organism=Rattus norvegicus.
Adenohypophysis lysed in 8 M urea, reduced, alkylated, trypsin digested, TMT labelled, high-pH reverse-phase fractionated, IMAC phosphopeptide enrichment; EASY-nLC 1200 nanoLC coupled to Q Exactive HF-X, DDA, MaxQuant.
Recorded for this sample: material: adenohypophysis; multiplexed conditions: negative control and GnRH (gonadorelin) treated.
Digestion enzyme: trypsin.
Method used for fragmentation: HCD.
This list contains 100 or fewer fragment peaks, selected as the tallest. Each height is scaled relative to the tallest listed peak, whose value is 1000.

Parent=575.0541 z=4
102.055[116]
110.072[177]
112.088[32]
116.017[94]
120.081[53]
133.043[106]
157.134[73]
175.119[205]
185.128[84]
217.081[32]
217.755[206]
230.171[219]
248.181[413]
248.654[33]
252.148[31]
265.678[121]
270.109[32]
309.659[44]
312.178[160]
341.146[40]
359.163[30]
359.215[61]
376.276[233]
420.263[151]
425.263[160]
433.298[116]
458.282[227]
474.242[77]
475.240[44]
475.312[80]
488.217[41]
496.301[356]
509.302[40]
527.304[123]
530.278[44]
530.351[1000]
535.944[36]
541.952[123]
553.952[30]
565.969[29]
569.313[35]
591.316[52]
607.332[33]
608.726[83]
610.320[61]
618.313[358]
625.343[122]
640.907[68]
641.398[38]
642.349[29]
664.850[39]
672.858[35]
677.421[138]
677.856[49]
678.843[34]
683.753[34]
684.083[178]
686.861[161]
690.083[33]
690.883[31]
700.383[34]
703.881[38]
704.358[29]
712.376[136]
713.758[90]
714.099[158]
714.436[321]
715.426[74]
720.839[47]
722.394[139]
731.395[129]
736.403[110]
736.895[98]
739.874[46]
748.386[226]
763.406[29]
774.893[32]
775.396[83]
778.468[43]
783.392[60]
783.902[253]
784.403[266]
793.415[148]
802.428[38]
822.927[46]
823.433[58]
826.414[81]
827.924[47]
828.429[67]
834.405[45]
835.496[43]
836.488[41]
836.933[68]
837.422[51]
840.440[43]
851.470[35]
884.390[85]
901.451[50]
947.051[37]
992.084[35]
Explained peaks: y1 +R = 175.119, y2 +H = 312.178, y3 +I = 425.263, y4 +A = 496.301, y4^2 = 248.654, y5 +E = 625.343, y6 +S = 712.376, y7 +N = 826.414, y13^2 = 748.386, y14^2 +A = 783.902, y15^2 +L = 840.440, b1 +[TMT6plex]-E = 359.215, b2 +V = 458.282, b3 +C[Carbamidomethyl] = 618.313, b4 +L = 731.395, b5 +A = 802.428, b10^2 = 686.861, b12^2 +VN = 793.415, b13^2 +S = 836.933, b14^2 +E = 901.451, y5-H2O = 607.332, y13-NH3^2 = 739.874, y14-H2O^2 = 774.893, y14-NH3^2 = 775.396, b10-H2O^2 = 677.856, b12-H2O^2 = 784.403, b13-H2O^2 = 827.924, imm E = 102.055, imm H = 110.072, imm R-NH3 = 112.088, imm C(cam) = 133.043, tag ion = 230.171, b13-H2O^2 iso1 = 828.429
Assignment: [TMT6plex]-EVC[Carbamidomethyl]LASERPTVNSEAIHR
Posterior probability: 99%
Mods: a TMT 6/10/11-plex tag on the N-terminus and carbamidomethylation on C3
Chemical formula: C93[13C]4H162N29[15N]O32S
Share of listed intensity explained: 41%
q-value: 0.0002
Source protein: DNA mismatch repair protein (Msh6, D4A0U9)
Organism: Rattus norvegicus